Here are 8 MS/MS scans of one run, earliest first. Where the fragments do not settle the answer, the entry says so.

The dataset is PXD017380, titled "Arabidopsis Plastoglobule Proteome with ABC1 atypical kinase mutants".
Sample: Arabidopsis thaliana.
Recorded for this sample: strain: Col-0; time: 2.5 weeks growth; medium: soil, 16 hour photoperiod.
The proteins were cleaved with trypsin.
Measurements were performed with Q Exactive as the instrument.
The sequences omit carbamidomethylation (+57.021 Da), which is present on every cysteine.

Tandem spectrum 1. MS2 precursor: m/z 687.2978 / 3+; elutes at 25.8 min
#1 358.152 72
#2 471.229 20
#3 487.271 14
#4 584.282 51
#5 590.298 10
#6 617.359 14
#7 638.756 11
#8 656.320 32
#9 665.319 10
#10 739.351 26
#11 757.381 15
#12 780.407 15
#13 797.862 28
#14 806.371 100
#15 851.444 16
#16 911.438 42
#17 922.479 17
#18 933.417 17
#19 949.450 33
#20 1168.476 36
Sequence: none found

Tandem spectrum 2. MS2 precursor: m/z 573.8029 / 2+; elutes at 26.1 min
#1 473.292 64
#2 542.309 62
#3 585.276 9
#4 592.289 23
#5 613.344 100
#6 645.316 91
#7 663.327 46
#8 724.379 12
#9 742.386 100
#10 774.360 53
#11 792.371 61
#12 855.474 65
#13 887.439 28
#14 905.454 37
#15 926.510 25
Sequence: IQLEGNCGKK (prob. 90%)
Residues the ladder does not order: I1-Q2, G5-K10
Fragment ions:
663.327 → y6
774.360 → y7-H2O
792.371 → y7
887.439 → y8-H2O
905.454 → y8

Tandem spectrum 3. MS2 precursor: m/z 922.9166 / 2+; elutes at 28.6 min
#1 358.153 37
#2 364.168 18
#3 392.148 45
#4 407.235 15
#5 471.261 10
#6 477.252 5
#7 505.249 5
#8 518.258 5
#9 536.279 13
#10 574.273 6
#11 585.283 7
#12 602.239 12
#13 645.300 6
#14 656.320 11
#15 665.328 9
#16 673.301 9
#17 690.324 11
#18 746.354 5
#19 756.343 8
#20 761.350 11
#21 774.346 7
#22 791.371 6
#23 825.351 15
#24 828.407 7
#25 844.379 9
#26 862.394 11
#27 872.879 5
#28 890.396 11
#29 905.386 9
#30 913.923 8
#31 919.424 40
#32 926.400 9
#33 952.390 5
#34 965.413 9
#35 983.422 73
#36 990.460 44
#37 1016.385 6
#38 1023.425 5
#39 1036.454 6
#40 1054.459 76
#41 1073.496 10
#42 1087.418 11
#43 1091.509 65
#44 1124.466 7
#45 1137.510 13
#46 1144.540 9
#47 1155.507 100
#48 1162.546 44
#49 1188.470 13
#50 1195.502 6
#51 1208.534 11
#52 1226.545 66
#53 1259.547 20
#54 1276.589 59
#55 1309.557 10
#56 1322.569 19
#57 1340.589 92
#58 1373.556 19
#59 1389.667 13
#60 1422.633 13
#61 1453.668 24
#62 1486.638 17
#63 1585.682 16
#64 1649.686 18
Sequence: unknown

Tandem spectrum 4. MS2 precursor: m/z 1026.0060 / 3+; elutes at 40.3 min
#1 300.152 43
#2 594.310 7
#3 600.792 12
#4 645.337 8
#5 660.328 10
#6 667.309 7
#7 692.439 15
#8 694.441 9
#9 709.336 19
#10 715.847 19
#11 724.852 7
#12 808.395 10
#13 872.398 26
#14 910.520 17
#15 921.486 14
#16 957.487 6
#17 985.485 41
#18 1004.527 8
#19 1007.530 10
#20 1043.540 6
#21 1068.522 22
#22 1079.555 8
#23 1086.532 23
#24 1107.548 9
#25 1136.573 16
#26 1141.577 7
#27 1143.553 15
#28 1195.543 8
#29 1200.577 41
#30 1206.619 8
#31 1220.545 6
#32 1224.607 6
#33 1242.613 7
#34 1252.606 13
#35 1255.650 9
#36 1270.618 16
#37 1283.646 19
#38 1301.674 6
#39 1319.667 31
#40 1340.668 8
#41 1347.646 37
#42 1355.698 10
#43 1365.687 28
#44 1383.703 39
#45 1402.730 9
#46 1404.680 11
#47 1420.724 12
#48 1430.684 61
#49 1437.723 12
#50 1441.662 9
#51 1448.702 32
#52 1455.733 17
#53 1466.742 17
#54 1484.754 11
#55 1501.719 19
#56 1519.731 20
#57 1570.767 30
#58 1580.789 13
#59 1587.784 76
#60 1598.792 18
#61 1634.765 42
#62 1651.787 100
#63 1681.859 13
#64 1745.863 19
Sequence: unassigned

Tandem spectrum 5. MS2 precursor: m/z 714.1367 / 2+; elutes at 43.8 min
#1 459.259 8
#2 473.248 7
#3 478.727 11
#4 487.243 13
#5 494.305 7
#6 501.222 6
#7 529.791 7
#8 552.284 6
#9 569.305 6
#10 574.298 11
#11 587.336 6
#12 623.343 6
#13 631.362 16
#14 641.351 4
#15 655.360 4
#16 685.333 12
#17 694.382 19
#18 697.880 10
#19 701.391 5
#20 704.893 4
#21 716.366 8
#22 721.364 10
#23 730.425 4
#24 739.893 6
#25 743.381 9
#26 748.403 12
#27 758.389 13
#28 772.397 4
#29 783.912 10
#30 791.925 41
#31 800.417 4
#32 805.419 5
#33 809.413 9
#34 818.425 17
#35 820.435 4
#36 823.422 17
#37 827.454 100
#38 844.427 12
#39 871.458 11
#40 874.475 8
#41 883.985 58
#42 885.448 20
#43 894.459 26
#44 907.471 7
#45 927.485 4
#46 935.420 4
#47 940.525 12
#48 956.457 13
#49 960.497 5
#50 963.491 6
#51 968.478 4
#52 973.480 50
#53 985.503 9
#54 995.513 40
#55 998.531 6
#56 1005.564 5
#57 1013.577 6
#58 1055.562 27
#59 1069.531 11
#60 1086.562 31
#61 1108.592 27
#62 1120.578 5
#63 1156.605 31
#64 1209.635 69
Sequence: not identified

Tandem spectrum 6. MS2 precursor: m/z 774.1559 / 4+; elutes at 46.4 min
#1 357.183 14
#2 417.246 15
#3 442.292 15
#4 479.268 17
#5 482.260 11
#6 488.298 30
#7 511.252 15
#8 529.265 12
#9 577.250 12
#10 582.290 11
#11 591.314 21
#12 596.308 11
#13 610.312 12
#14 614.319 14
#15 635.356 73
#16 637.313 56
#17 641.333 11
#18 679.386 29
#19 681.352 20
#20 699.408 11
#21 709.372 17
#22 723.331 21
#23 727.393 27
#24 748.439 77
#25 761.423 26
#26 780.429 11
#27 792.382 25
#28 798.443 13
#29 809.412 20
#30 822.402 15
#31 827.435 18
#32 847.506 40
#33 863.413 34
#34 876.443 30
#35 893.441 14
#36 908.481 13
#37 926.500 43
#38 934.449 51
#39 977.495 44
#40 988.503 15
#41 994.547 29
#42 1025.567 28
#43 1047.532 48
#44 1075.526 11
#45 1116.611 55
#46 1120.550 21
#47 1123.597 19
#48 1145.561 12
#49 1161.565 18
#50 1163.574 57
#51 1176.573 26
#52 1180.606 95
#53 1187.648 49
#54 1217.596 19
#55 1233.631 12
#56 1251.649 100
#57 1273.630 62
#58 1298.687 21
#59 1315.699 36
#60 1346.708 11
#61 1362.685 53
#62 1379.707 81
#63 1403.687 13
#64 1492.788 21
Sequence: VVSVGDGIAQVYGLNEIQAGEM(+15.99)VLFANGVK (prob. 99%)
Residues the ladder does not order: V1-G7, Y12-E16, F25-A26, N27-K30
Fragment ions:
417.246 → y4
582.290 → y11-NH3++
596.308 → b7-H2O
614.319 → b7
635.356 → y6
681.352 → y13-H2O++
699.408 → a8
727.393 → b8
748.439 → y7
780.429 → b9-H2O
798.443 → b9
847.506 → y8
908.481 → b10-H2O
926.500 → b10
994.547 → y9
1025.567 → b11
1116.611 → y11-CH4SO
1123.597 → y10
1163.574 → y11-NH3
1180.606 → y11
1187.648 → y12-CH4SO
1233.631 → y12-H2O
1251.649 → y12
1362.685 → y13-NH3
1379.707 → y13
1492.788 → y14
Apparently also in the isolation window: WSPELAAACEVWK [z=2] - y7 863.413, y8 934.449, y9 1047.532, y10 1176.573, y11 1273.630

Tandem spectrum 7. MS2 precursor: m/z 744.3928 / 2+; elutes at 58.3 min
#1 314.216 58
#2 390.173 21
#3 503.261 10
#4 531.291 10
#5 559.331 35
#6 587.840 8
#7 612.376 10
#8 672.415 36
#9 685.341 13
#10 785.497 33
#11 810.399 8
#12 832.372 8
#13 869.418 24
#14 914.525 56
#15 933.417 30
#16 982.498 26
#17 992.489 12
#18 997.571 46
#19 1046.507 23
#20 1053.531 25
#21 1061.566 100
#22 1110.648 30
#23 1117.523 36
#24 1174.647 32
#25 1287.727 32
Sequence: ESPLM(+15.99)EEVVLVAR (prob. 50%); or another sequence or form (prob. 50%)
Fragment ions:
390.173 → int LM(+15.99)E
531.291 → y9++
587.840 → y10++
785.497 → y7
914.525 → y8
997.571 → y9-CH4SO
1061.566 → y9
1174.647 → y10

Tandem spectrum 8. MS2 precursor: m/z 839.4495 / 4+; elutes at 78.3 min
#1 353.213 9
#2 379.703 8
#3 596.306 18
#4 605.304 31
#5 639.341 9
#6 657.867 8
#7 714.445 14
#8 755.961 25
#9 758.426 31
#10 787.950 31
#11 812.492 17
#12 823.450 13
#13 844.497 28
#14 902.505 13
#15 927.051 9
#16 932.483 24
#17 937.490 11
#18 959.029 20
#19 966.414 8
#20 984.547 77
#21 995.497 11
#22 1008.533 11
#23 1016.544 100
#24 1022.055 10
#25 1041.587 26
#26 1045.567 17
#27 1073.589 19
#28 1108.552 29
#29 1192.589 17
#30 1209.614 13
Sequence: unassigned